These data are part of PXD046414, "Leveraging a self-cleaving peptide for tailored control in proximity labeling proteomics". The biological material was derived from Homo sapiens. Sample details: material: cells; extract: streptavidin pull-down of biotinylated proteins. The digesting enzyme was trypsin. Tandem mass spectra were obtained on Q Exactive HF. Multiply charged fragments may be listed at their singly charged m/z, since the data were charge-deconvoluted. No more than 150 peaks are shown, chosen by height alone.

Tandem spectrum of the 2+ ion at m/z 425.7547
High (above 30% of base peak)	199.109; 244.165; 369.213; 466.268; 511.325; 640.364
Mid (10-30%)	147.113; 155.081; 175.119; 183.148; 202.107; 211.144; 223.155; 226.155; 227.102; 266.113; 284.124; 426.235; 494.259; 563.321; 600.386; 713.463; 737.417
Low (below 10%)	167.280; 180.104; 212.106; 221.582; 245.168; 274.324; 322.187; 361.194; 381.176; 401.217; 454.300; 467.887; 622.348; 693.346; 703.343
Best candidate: LPEGPLPK, 0.99
Mods: none | Elemental formula: C40H67N9O11 | Calculated mass: 849.4960 Da | Matched intensity: 73% | Bond coverage: 7 of 7 | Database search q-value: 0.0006 | Source protein: Protein AHNAK2 (AHNAK2, Q8IVF2) | Measured neutral mass: 849.495 Da
Marked peaks: 147.113 y1+, 155.081 internal-GP, 183.148 a2+, 199.109 internal-PE-CO, 211.144 b2+, 226.155 y2-H2O+, 227.102 internal-PE, 244.165 y2+, 245.168 y2+ isotope, 266.113 internal-PEG-H2O, 284.124 internal-PEG, 369.213 y7++, 381.176 internal-PEGP, 454.300 y4+, 466.268 a5+, 494.259 b5+, 511.325 y5+, 640.364 y6+, 737.417 y7+